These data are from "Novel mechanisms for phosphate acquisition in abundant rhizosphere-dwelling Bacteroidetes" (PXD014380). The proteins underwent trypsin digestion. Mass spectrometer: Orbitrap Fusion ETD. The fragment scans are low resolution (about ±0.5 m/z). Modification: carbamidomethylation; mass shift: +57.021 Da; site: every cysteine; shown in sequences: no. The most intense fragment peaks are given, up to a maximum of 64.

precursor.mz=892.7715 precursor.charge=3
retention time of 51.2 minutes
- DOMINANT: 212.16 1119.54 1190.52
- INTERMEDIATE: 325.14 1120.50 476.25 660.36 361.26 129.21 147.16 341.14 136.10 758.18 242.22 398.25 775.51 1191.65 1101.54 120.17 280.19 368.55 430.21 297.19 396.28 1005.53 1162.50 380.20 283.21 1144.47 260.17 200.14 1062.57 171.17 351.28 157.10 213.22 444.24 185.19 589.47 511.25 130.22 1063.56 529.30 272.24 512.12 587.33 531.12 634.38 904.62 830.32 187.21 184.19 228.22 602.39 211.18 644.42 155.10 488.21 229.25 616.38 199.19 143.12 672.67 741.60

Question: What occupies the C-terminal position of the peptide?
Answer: Lysine, written K.

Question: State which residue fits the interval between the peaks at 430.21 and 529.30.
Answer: A residue mass of 99.07, that of valine (V), matches the observed gap of 99.09.

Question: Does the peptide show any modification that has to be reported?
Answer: The answer is no.

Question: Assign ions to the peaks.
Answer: 1119.54 = y11; 1190.52 = y12; 1120.50 = y11+i; 476.25 = y4; 660.36 = y6; 361.26 = y3; 147.16 = y1; 341.14 = b4-H2O; 758.18 = y15²⁺; 242.22 = y2-H2O; 775.51 = y7; 1191.65 = y12+i; 120.17 = imm. F; 430.21 = b5; 1005.53 = y9; 1162.50 = b13; 1144.47 = b13-H2O; 260.17 = y2; 1062.57 = y10; 171.17 = b2; 589.47 = y5; 511.25 = b6-H2O; 529.30 = b6; 830.32 = b9; 143.12 = a2

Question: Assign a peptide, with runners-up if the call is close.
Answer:
  GLSTAVGDEGGFAPNLAGGTEDALDTIK [99%]

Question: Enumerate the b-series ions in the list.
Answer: b2, b5, b6, b9 and b13.

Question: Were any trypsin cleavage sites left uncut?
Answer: None were missed.